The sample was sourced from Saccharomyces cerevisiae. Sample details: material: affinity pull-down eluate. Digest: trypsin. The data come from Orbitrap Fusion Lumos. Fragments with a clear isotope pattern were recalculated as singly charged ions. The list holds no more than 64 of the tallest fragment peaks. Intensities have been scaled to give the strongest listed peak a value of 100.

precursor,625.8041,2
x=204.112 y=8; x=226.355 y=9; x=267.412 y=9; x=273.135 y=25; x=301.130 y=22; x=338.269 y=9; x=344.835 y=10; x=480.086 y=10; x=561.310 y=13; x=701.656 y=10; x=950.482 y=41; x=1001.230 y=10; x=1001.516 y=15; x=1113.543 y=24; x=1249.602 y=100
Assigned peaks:
950.48 y9+
1113.54 y10+
301.13 b2+
273.14 a2+
Peptide: HYSSASEQTLK
Confidence: tentative, 60%
Could also be: something else, tentative, 40%
Measured neutral mass: 1249.594 Da